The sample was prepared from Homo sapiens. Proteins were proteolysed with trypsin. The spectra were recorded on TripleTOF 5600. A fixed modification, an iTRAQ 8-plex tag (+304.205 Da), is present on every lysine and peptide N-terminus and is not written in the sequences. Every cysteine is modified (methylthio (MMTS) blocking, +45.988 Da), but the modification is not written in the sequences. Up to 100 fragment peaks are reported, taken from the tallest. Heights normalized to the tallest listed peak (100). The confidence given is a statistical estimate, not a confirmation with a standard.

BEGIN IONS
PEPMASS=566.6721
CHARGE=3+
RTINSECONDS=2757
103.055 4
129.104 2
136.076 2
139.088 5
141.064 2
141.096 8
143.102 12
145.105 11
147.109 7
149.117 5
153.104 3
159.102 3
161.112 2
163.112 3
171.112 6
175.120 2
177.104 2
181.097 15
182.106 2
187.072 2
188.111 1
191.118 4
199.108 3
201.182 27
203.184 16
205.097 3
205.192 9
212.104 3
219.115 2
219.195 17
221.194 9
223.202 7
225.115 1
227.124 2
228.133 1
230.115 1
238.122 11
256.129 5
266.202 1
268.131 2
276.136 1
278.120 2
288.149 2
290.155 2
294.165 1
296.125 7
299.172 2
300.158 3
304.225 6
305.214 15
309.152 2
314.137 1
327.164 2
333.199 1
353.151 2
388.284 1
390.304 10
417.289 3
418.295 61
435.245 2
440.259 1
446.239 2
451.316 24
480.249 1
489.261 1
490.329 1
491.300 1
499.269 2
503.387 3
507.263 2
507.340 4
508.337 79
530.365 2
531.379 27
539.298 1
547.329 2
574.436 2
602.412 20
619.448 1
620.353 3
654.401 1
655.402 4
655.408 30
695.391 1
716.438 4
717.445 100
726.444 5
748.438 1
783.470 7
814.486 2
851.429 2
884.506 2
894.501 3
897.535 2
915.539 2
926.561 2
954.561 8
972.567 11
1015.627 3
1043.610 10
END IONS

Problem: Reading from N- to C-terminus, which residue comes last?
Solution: K, that is, lysine.

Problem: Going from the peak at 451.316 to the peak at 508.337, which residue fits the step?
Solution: For a gap of 57.021, the match is glycine (G), with residue mass 57.021.

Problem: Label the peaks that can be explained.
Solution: y1 +K at 451.316; y2 +G at 508.337; y3 +F at 655.408; y4 +A at 726.444; y5 +G at 783.470; y6 +T at 884.506; b1 +L at 418.295; b2 +L at 531.379; b3 +A at 602.412; b4 +D at 717.445; b5 +P at 814.486; b6 +T at 915.539; b7 +G at 972.567; b8 +A at 1043.610; y2-H2O at 490.329; b6-H2O at 897.535; b7-H2O at 954.561; a1 at 390.304; a2 at 503.387; int. PT-CO at 171.112; int. PT-H2O at 181.097; int. AD at 187.072; int. PT at 199.108; int. FG at 205.097; int. PTG at 256.129; int. PTGA at 327.164; tag ion at 305.214

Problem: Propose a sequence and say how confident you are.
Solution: LLADPTGAFGK (prob. 0.99)

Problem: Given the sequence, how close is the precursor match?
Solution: Taking 566.6731 as the calculated m/z, the error equals -1.7 ppm.

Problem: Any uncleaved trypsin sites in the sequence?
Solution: No.

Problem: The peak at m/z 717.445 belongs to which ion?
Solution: mz=717.445; ion=b4; description=the first 4 residues (LLAD), charge 1+

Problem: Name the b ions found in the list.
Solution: b1, b2, b3, b4, b5, b6, b7 and b8.